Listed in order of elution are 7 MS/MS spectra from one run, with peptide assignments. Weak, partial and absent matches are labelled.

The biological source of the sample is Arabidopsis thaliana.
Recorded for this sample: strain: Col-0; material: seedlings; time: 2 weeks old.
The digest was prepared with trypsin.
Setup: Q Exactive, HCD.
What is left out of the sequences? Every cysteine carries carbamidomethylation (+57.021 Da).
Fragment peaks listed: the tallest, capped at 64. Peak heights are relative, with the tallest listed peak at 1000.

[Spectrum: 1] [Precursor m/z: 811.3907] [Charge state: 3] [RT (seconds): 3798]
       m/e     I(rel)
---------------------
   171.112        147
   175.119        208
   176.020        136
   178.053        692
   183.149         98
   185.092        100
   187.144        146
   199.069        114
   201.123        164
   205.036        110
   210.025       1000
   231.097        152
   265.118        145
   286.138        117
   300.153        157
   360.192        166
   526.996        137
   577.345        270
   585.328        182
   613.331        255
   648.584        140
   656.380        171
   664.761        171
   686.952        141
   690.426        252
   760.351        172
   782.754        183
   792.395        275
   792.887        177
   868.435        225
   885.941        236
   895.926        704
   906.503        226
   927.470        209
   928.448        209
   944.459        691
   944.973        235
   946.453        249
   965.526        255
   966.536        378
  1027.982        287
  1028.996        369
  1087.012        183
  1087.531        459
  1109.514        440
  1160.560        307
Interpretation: LTYYTPEYETKDTDILAAFR with a sodium ion in place of a proton (+21.982 Da); the site is not settled
Match probability: 40%
Fragment matches:
y1	175.119
a2	187.144
b3-H2O	360.192
y5	577.345
y6	690.426
y15++	895.926
y8	906.503
y16++	946.453
y17++	1027.982
y18++	1109.514

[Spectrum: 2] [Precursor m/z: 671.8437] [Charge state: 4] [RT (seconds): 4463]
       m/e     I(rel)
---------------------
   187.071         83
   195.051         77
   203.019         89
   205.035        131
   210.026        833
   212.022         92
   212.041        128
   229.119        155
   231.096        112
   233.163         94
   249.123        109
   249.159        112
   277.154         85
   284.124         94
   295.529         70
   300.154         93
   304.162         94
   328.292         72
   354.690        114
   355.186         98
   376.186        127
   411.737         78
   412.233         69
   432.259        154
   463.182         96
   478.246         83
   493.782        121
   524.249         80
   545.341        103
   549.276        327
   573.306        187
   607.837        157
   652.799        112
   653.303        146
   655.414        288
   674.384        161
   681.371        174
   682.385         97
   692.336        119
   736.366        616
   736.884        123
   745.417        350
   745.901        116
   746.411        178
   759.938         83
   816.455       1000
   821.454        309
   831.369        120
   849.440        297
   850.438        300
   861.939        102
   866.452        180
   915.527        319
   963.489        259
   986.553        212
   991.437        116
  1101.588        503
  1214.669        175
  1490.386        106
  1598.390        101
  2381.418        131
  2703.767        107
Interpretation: LSRDTYLNTEEFIDAVAAELKER isolated at M+1
Match probability: 99%
Fragment matches:
int DA	187.071
int ID	229.119
int TE	231.096
int YL-CO	249.159
int YL	277.154
int IDA	300.154
y2	304.162
int FID	376.186
y3	432.259
y9++	493.782
b9-NH3++	524.249
y4	545.341
b5	573.306
y11++	607.837
b11-H2O++	652.799
b11-NH3++	653.303
y5	674.384
y12++	681.371
b6	736.366
y13-H2O++	736.884
y6	745.417
y13++	745.901
y7	816.455
a7	821.454
b7	849.440
b7 iso1	850.438
y8	915.527
b8	963.489
y9	986.553
y10	1101.588
y11	1214.669

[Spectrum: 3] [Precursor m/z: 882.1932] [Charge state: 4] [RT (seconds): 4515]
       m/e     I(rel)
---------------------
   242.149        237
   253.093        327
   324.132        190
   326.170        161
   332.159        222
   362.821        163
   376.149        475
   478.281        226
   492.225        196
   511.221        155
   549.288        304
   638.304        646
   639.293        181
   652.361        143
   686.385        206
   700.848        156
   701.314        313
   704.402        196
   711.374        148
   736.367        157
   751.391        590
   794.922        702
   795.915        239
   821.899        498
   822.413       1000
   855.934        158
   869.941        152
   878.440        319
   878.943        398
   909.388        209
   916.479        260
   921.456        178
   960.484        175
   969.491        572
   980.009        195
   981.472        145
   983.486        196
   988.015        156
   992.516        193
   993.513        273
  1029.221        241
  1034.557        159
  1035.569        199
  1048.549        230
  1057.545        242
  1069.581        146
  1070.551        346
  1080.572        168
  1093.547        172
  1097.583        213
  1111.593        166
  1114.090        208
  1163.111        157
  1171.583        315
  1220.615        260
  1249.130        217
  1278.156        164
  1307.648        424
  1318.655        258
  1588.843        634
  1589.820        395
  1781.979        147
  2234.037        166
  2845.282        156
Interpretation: DHASVQLNIGHLDANGLYTGQFTTFALCGFVR isolated at M+3
Match probability: 90%
Fragment matches:
b2	253.093
b3	324.132
y4	478.281
b5-H2O	492.225
y5	638.304
b13++	700.848
b14++	736.367
y6	751.391
b16++	821.899
y7	822.413
b17-NH3++	869.941
b17++	878.440
b17++ iso1	878.943
b9-H2O	960.484
y8	969.491
y9	1070.551
y10	1171.583
y11	1318.655

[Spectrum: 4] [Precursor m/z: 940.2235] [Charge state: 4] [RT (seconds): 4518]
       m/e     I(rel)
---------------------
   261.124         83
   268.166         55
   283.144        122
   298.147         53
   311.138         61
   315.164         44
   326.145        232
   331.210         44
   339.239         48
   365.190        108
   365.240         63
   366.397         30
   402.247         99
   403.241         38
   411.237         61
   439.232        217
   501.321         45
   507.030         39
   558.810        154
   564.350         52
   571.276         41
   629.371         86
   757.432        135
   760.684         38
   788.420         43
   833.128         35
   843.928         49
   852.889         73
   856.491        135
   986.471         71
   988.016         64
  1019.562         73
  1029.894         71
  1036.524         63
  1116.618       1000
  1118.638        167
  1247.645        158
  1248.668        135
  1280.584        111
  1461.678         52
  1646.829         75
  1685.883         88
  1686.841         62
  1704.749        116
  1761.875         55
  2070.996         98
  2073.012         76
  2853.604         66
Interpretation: YFNPVGAHPSGYIGEDPLGVPNNLMPYVQQVAVGR isolated at M+2
Match probability: 85%
Fragment matches:
int PY	261.124
int PLG	268.166
a2	283.144
b2	311.138
int PNN	326.145
y3	331.210
y4	402.247
int PNNL	439.232
y5	501.321
y10++	558.810
y6	629.371
y7	757.432
b16++	852.889
y8	856.491
b19++	986.471
y9	1019.562
y10	1116.618
y11	1247.645
y15	1685.883
b16	1704.749
b20	2070.996

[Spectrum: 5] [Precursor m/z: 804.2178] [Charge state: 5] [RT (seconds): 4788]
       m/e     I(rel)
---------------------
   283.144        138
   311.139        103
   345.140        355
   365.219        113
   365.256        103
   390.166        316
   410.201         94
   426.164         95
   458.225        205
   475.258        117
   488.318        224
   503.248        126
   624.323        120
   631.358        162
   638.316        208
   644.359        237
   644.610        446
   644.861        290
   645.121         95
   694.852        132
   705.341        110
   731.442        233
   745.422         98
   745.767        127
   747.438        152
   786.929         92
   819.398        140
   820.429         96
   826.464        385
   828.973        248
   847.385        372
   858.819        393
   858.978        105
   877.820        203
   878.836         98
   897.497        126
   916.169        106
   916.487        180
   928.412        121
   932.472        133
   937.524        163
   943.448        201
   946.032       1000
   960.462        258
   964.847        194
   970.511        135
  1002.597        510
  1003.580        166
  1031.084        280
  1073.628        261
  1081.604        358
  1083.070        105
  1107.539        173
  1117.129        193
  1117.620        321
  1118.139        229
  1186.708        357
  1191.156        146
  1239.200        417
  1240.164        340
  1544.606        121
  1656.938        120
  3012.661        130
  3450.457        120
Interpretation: TENLPEYIFYDGPPFATGLPHYGHILAGTIKDIVTR isolated at M+1
Match probability: 99%
Fragment matches:
int FY-CO	283.144
int FY	311.139
b3	345.140
int PEY	390.166
int FYD	426.164
b4	458.225
y4	488.318
int LPEY	503.248
y6	731.442
y14++	747.438
y23+++	826.464
y15++	828.973
b7	847.385
y24+++	858.819
y25+++	877.820
y16++	897.497
y26+++	916.169
a8	932.472
y17-NH3++	937.524
b8-NH3	943.448
y17++	946.032
b8	960.462
y27+++	970.511
y9	1002.597
y19++	1031.084
y10	1073.628
y20++	1081.604
b9	1107.539
y21++	1117.129
y11	1186.708
y23++	1239.200
y15	1656.938

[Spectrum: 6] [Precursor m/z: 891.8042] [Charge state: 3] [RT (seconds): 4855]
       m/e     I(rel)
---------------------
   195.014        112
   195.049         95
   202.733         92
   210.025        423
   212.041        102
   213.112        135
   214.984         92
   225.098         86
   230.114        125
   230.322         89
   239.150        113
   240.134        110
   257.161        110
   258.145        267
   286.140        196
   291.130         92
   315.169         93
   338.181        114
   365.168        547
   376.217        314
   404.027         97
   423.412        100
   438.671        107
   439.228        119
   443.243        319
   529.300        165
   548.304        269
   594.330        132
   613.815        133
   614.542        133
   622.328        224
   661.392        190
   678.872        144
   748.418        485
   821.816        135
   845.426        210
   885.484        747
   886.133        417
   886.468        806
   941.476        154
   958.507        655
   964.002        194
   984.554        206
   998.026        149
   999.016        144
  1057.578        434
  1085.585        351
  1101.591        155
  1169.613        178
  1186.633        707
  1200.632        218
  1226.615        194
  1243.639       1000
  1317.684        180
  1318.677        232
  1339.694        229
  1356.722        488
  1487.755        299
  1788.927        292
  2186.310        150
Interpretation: (+43.01)-VINDRFGIVEGLMTTVHSITATQK
Match probability: 70%
Fragment matches:
int HS	225.098
int TQ	230.114
y2-H2O	257.161
y2-NH3	258.145
int VEG	286.140
int TVH	338.181
y3	376.217
int TTVH	439.228
y8++	443.243
b9++	529.300
y5	548.304
b11-NH3++	613.815
b11++	622.328
y6	661.392
b12++	678.872
y7	748.418
b7	845.426
y8	885.484
precursor-NH3+++	886.133
b16-NH3++	886.468
b8-NH3	941.476
b8	958.507
y9	984.554
b18-H2O++	998.026
b9	1057.578
y10	1085.585
b10-NH3	1169.613
b10	1186.633
y22-H2O++	1200.632
b11-NH3	1226.615
b11	1243.639
y12	1317.684
y12 iso1	1318.677
b12-NH3	1339.694
b12	1356.722
b13	1487.755
b16	1788.927

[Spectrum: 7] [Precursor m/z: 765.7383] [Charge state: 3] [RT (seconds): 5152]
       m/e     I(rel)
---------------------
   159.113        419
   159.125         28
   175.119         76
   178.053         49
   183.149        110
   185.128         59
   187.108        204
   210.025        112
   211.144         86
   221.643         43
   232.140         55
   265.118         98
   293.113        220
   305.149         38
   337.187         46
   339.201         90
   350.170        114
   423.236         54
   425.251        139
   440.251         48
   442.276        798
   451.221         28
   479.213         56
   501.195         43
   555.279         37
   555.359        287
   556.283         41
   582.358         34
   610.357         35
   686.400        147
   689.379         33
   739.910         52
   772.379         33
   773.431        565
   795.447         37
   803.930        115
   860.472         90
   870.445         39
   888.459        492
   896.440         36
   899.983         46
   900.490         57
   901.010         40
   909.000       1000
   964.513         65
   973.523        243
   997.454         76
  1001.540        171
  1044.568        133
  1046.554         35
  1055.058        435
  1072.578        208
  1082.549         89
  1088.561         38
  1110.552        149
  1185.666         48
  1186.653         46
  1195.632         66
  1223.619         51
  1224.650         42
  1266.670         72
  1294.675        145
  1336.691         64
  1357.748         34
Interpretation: no confident match